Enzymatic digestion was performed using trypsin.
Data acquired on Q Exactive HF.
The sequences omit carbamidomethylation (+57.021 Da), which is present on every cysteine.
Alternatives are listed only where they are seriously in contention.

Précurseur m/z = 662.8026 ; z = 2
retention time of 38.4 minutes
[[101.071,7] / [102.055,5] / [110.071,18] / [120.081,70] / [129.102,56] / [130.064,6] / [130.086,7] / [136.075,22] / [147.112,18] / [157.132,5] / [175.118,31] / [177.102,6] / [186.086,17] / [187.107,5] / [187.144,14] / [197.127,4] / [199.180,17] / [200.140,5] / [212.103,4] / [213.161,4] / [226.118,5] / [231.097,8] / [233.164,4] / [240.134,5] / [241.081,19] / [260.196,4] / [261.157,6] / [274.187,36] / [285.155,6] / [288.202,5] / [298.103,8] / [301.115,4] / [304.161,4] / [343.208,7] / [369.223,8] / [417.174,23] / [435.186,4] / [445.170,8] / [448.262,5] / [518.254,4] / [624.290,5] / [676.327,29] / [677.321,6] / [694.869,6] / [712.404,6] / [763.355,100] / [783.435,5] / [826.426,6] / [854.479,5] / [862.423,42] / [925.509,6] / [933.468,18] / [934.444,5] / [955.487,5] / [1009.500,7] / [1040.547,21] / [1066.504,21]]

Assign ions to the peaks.
175.118 [y(1)+ +R], 274.187 [y(2)+ +V], 518.254 [y(4)+ +ED], 676.327 [y(6)+ +GT], 763.355 [y(7)+ +S], 862.423 [y(8)+ +V], 1009.500 [y(9)+ +F], 1066.504 [y(10)+ +G], 241.081 [b(2)-H2O+], 298.103 [b(3)-H2O+], 445.170 [b(4)-H2O+], 102.055 [a(1)+], 231.097 [a(2)+], 187.107 [int VS], 120.081 [immonium F]

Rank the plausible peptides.
EEGFVSGTEDVR
Confidence: 0.99

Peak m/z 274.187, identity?
The peak at m/z 274.187 is y(2)+: the last 2 residues (VR), charge 1+.

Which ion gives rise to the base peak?
The peak at m/z 763.355 is the ion y(7)+, which here means the last 7 residues (SGTEDVR), charge 1+.

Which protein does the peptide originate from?
RRM domain-containing protein (A0A7M7QIR9), residues 559 to 570 (shared; other genes: 8).